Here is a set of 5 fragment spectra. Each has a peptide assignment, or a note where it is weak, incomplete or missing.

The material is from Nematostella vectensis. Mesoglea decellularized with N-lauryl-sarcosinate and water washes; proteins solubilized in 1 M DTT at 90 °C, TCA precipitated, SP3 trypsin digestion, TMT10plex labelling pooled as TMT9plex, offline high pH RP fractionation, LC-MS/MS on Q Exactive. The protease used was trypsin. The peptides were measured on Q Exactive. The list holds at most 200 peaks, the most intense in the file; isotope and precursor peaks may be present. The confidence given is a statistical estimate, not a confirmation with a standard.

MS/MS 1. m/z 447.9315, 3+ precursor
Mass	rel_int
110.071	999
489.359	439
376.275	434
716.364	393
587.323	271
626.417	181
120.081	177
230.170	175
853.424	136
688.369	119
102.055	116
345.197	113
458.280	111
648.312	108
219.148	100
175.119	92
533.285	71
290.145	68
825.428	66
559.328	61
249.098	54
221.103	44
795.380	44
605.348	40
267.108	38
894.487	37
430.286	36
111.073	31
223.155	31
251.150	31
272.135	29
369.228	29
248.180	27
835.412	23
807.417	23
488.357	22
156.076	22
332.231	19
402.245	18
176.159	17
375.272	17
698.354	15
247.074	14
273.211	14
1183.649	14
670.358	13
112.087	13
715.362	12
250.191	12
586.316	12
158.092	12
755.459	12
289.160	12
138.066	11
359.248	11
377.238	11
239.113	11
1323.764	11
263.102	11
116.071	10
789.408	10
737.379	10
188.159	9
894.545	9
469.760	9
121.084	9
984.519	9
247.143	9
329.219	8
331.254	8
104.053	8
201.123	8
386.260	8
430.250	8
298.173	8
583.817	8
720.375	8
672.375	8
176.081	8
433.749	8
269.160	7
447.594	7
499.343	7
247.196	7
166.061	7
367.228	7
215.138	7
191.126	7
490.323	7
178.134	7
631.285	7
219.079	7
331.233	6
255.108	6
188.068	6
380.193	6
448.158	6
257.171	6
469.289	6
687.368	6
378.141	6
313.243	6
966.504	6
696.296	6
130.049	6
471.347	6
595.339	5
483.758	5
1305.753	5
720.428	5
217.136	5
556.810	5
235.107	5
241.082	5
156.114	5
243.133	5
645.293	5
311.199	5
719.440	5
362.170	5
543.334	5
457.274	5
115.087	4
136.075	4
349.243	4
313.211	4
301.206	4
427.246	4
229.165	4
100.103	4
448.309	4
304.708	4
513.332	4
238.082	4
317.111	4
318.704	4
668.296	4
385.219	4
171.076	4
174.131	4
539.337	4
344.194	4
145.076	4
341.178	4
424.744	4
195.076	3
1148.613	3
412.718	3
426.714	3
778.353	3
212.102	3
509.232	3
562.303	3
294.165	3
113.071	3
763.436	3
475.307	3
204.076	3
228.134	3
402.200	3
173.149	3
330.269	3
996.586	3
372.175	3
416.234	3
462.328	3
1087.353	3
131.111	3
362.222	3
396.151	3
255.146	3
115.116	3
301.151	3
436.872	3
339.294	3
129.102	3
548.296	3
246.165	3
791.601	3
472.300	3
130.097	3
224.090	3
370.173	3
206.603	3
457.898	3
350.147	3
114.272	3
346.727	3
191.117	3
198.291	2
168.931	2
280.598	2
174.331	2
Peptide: (+229.16)-DLEEHLK(+229.16)
P(correct): 95%
Ions assigned:
- 110.07: imm. H
- 489.36: y2+
- 376.28: y1+
- 716.36: b4+
- 587.32: b3+
- 626.42: y3+
- 230.17: cleaved tag
- 853.42: b5+
- 688.37: a4+
- 102.06: imm. E
- 345.20: b1+
- 458.28: b2+
- 825.43: a5+
- 559.33: a3+
- 249.10: int(EH-H2O)
- 267.11: int(EH)
- 430.29: a2+
- 111.07: imm. H isotope
- 223.16: int(HL-CO)
- 251.15: int(HL)
- 369.23: y4-H2O++
- 835.41: b5-H2O+
- 698.35: b4-H2O+
- 755.46: y4+
- 359.25: y1-NH3+
- 239.11: int(EH-CO)
- 433.75: y5-H2O++
- 215.14: int(LE-CO)
- 380.19: int(EHL)
- 378.14: int(EEH-H2O)
- 966.50: b6+
- 471.35: y2-H2O+
- 483.76: b6++
- 243.13: int(LE)
- 509.23: int(LEEH)
- 372.18: int(LEE)
- 396.15: int(EEH)

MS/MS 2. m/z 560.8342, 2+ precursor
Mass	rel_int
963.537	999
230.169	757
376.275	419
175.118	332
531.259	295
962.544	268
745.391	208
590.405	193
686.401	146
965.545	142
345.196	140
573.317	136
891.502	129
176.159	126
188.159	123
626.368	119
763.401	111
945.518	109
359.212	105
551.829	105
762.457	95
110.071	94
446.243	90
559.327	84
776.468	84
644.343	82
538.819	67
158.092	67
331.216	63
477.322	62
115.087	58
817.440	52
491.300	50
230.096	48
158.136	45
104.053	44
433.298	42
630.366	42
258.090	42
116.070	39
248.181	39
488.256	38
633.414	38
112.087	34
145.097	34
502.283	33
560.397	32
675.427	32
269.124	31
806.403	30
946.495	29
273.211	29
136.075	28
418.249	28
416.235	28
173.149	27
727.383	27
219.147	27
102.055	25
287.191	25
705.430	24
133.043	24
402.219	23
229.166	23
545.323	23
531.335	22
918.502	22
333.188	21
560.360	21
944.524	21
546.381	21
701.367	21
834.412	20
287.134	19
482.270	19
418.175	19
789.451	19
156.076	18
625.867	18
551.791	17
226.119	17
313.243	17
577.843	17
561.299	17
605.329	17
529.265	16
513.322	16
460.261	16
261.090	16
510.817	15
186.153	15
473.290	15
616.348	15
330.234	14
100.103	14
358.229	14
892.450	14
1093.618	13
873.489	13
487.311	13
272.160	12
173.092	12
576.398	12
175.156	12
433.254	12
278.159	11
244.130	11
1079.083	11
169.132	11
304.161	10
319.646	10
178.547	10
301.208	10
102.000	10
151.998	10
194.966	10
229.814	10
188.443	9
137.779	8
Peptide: no peptide assigned

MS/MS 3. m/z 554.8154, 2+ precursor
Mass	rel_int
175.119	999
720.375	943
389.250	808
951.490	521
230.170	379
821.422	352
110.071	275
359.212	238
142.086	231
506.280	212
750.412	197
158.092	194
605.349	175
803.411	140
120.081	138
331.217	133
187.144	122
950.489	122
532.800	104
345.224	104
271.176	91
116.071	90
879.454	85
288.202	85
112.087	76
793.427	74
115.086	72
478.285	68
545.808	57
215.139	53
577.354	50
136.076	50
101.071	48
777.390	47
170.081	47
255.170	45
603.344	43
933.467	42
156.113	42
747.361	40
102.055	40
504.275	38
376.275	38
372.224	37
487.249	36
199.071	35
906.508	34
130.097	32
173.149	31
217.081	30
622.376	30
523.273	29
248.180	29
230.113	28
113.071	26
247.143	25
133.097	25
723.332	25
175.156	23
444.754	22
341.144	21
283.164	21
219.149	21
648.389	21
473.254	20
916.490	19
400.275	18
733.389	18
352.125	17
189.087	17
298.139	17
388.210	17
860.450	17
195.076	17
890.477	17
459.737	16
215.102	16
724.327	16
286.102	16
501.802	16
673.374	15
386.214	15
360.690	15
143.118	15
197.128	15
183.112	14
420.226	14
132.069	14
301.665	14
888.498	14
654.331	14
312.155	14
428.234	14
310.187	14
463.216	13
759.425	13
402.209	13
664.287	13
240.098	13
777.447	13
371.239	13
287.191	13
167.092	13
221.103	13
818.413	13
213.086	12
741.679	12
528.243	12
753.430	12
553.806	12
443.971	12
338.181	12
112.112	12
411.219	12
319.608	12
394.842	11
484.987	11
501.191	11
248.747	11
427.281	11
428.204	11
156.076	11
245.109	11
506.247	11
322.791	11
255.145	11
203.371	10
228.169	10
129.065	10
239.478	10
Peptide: (+229.16)-EFVDTIR
P(correct): 95%
Ions assigned:
- 175.12: y1+
- 720.38: b4+
- 389.25: y3+
- 230.17: cleaved tag
- 821.42: b5+
- 359.21: b1+
- 506.28: b2+
- 750.41: y6+
- 158.09: y1-NH3+
- 605.35: b3+
- 803.41: b5-H2O+
- 120.08: imm. F
- 331.22: a1+
- 187.14: int(TI-CO)
- 271.18: y2-NH3+
- 288.20: y2+
- 112.09: imm. R-NH3
- 793.43: a5+
- 478.29: a2+
- 545.81: precursor-H2O++
- 215.14: int(TI)
- 577.35: a3+
- 603.34: y5+
- 102.06: imm. E
- 504.28: y4+
- 372.22: y3-NH3+
- 487.25: y4-NH3+
- 199.07: int(DT-H2O)
- 217.08: int(DT)
- 247.14: int(FV)
- 219.15: int(FV-CO)
- 916.49: b6-H2O+
- 733.39: y6-NH3+
- 189.09: int(DT-CO)
- 215.10: int(VD)
- 197.13: int(TI-H2O)
- 463.22: int(FVDT)
- 371.24: y3-H2O+

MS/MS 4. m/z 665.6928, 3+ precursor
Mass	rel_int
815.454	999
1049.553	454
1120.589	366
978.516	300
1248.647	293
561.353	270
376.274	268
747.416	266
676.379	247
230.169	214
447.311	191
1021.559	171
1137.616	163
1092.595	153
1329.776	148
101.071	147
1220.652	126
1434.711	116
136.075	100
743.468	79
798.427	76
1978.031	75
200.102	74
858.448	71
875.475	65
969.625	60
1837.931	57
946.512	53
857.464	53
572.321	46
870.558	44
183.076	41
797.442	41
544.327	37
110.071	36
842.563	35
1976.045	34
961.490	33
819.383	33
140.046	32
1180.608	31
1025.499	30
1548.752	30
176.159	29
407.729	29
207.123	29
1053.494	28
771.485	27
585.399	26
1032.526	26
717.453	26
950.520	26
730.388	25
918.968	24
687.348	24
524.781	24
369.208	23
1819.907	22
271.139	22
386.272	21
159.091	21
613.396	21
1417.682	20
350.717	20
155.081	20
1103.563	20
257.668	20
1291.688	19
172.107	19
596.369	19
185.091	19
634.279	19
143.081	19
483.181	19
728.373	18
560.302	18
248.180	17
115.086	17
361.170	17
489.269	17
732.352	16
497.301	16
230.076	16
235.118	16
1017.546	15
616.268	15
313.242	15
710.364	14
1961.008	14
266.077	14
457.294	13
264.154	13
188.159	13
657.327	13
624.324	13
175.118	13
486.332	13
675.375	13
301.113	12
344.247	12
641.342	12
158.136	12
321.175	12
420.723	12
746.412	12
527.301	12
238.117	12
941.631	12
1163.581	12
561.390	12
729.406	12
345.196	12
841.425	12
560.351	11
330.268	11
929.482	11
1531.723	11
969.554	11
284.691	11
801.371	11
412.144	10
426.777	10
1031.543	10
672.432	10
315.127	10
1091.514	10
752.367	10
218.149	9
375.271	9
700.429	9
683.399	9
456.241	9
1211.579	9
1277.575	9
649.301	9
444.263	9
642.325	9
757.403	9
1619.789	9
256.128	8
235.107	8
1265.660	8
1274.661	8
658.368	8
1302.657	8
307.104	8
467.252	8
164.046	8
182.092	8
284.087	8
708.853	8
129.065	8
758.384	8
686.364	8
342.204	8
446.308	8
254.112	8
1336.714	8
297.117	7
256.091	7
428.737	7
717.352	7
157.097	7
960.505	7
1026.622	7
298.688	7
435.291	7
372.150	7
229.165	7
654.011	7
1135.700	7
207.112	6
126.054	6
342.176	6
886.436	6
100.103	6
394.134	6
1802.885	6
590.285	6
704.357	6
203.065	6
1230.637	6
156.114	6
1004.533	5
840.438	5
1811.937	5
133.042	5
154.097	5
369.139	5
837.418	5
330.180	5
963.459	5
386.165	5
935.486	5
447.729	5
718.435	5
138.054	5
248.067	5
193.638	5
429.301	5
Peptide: no confident match

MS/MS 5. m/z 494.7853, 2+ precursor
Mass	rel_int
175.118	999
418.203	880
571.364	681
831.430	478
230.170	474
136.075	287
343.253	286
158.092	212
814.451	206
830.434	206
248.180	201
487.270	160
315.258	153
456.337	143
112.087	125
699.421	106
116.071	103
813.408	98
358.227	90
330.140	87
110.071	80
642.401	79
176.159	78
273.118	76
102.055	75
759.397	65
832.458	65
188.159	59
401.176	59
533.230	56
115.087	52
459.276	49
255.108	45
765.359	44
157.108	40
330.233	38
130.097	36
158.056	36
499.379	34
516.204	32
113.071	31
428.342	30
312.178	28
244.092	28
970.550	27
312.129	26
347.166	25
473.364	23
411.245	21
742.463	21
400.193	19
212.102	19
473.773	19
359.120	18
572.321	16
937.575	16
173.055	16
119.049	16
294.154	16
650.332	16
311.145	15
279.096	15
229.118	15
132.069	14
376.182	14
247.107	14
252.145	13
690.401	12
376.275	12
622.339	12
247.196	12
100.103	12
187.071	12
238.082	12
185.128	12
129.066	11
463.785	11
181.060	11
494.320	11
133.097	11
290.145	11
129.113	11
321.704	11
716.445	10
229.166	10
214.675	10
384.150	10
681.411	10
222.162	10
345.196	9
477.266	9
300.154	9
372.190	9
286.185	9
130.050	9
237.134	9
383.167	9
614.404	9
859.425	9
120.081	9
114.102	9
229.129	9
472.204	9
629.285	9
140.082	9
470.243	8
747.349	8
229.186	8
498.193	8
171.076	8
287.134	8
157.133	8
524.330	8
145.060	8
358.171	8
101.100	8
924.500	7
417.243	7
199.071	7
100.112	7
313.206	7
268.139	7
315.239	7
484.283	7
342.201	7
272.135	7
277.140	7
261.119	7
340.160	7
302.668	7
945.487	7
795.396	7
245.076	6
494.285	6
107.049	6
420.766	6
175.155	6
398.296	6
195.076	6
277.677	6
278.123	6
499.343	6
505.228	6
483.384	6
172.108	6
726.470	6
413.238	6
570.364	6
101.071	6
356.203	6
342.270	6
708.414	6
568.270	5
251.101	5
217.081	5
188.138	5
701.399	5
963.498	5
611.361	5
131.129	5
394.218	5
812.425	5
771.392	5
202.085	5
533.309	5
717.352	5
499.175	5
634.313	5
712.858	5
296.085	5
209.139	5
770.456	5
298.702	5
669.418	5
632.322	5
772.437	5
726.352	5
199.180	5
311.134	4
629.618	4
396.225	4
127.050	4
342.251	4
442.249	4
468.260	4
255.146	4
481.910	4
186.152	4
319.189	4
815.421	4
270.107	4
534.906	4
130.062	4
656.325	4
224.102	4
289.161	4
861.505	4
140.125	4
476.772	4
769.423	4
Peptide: (+229.16)-LIDAGDR
P(correct): 90%
Ions assigned:
- 175.12: y1+
- 418.20: y4+
- 571.36: b3+
- 230.17: cleaved tag
- 343.25: b1+
- 158.09: y1-NH3+
- 814.45: b6+
- 315.26: a1+
- 456.34: b2+
- 112.09: imm. R-NH3
- 699.42: b5+
- 330.14: y3-NH3+
- 642.40: b4+
- 273.12: y2-NH3+
- 401.18: y4-NH3+
- 533.23: y5+
- 157.11: y1-H2O+
- 516.20: y5-NH3+
- 428.34: a2+
- 244.09: int(DAG)
- 347.17: y3+
- 400.19: y4-H2O+
- 359.12: int(DAGD)
- 173.06: int(GD)
- 229.12: int(ID)
- 187.07: int(DA)
- 129.07: int(AG)
- 290.15: y2+
- 129.11: imm. R
- 681.41: b5-H2O+
- 300.15: int(IDA)
- 614.40: a4+
- 629.29: y6-NH3+
- 145.06: int(GD-CO)
- 272.14: y2-H2O+
- 101.07: int(AG-CO)